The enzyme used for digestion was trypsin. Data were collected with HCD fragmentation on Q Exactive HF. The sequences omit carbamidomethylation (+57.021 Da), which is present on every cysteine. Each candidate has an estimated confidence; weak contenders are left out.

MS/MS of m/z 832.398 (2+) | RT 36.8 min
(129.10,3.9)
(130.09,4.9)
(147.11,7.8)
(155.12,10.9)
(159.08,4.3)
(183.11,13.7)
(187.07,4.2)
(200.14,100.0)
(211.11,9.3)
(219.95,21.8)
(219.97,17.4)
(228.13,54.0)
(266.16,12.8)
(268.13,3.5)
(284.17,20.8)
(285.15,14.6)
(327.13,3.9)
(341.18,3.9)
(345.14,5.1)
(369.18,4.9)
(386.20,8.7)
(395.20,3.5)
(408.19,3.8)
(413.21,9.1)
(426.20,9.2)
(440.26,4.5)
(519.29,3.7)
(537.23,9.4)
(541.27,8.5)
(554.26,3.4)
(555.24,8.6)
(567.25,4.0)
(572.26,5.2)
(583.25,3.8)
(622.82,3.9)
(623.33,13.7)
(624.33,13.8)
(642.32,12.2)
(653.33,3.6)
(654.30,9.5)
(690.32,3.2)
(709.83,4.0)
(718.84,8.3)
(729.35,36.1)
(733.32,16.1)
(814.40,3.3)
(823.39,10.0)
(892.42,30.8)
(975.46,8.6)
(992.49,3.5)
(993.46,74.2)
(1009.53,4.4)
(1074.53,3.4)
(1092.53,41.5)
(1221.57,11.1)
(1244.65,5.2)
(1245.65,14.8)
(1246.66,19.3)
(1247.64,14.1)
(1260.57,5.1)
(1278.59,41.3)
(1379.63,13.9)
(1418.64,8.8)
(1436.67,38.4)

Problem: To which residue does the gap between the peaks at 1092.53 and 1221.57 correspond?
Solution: Peak-to-peak difference 129.04; matches glutamate (E), residue mass 129.04.

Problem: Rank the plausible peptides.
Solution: NLGTGEVTYSTQEHK
P(correct): 99%
Not ruled out: -

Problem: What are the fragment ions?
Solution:
147.11 y1
284.17 y2
413.21 y3
541.27 y4
642.32 y5
729.35 y6
892.42 y7
993.46 y8
1092.53 y9
1221.57 y10
1278.59 y11
1379.63 y12
690.32 y12^2
1436.67 y13
718.84 y13^2
228.13 b2
285.15 b3
386.20 b4
572.26 b6
129.10 y1-H2O
130.09 y1-NH3
266.16 y2-H2O
395.20 y3-H2O
975.46 y8-H2O
1260.57 y11-H2O
1418.64 y13-H2O
709.83 y13-H2O^2
211.11 b2-NH3
268.13 b3-NH3
369.18 b4-NH3
426.20 b5-NH3
554.26 b6-H2O
555.24 b6-NH3
653.33 b7-H2O
200.14 a2
823.39 p-H2O^2
159.08 internal GT
187.07 internal GE
345.14 internal GTGE

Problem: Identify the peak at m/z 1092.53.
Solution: You are looking at y9 at m/z 1092.53, which corresponds to the last 9 residues (VTYSTQEHK), charge 1+.

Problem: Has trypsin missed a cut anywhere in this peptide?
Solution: No missed cleavages.